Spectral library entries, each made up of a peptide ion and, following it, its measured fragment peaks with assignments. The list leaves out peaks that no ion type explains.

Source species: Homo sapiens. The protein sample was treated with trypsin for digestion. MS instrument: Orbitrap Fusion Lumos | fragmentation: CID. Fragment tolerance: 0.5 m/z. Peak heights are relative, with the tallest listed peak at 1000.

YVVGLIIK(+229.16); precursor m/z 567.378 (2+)
235.19  71 a2, 263.05  85 b2, 362.19  81 b3,
376.27  715 y1, 436.56  488 y6++, 489.32  1000 y2,
504.30  89 a5, 532.29  342 b5, 602.40  546 y3,
645.37  480 b6, 715.44  47 y4, 758.48  197 b7,
772.47  117 y5, 871.61  38 y6
ID confidence: 99%

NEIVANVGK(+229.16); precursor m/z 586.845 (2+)
244.06  50 b2, 357.15  216 b3, 376.29  133 y1,
377.21  18 y1 isotope, 433.32  1000 y2, 434.28  88 y2 isotope,
456.27  161 b4, 457.20  55 b4 isotope, 465.41  63 y7++,
527.20  92 b5, 528.12  21 b5 isotope, 532.32  139 y3,
533.26  31 y3 isotope, 577.74  87 parent-H2O++, 624.40  55 b6-NH3,
641.36  63 b6, 646.44  152 y4, 647.36  36 y4 isotope,
717.47  274 y5, 718.35  43 y5 isotope, 723.38  270 b7-NH3,
724.32  49 b7-NH3 isotope, 740.41  503 b7, 741.35  81 b7 isotope,
780.40  61 b8-NH3, 797.42  39 b8, 798.36  15 b8 isotope,
816.54  229 y6, 817.49  41 y6 isotope, 929.60  42 y7,
930.60  16 y7 isotope
ID confidence: 99%

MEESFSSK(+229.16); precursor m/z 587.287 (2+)
233.05  52 a2, 261.09  165 b2, 359.21  69 y1-NH3,
376.19  368 y1, 390.08  215 b3, 457.27  94 y6++,
463.20  379 y2, 464.15  84 y2 isotope, 477.14  178 b4,
477.94  52 b4 isotope, 521.69  89 y7++, 532.17  53 y3-H2O,
550.29  1000 y3, 551.17  221 y3 isotope, 578.37  547 parent-H2O++,
606.26  179 b5-H2O, 607.23  59 b5-H2O isotope, 624.16  160 b5,
625.23  66 b5 isotope, 697.31  320 y4, 711.14  59 b6,
766.30  69 y5-H2O, 784.32  186 y5, 785.49  103 y5 isotope,
798.24  59 b7, 913.46  170 y6, 914.49  58 y6 isotope
ID confidence: 99%

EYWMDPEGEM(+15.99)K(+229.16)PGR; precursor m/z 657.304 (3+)
265.11  29 a2, 293.16  25 b2, 329.14  119 y3,
461.15  217 b3-H2O, 462.13  26 b3-H2O isotope, 479.13  40 b3,
510.43  113 y7++, 559.98  248 y12+++ or b9-H2O++, 592.29  79 b4-H2O,
623.50  1000 y9++, 680.98  753 y10++, 707.30  163 b5-H2O,
708.24  24 b5-H2O isotope, 725.21  31 b5, 746.47  422 y11++,
821.52  31 b11++, 839.56  287 y12++
ID confidence: 99%

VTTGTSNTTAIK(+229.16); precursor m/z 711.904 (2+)
376.22  616 y1, 377.28  104 y1 isotope, 489.31  415 y2,
490.26  116 y2 isotope, 529.23  85 b6-H2O, 560.31  441 y3,
611.99  350 y10++, 661.48  463 y4, 662.67  108 y4 isotope,
703.17  1000 parent-H2O++, 744.49  102 y5-H2O, 745.32  113 b8-NH3,
762.42  539 y5, 846.29  87 b9-NH3, 876.49  170 y6,
934.41  222 b10, 946.62  89 y7-NH3, 963.64  129 y7,
1047.53  173 b11
ID confidence: 99%